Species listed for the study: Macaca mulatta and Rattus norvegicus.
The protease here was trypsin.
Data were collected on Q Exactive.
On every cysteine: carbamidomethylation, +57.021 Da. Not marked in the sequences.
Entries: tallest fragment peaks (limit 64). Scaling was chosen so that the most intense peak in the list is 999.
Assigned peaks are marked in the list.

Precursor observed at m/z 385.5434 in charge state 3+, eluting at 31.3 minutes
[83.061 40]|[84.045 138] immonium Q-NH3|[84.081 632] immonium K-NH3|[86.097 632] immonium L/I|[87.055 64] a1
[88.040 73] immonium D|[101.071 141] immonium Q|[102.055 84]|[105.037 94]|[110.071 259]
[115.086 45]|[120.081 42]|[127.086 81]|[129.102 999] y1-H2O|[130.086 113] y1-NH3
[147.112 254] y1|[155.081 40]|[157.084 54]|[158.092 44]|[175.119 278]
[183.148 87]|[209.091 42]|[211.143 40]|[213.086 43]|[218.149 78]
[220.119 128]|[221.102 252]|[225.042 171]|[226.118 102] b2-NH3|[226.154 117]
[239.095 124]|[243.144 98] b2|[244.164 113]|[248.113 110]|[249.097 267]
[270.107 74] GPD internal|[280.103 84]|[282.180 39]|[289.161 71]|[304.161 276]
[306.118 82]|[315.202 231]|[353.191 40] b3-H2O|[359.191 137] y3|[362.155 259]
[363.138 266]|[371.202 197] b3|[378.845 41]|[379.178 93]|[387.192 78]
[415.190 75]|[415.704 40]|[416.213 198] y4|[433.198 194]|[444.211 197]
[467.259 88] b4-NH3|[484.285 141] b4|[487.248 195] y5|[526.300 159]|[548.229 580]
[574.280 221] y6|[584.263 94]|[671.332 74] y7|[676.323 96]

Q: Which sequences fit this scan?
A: NKQLPSAGPDK (prob. 99%)

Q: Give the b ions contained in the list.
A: b2, b3 and b4.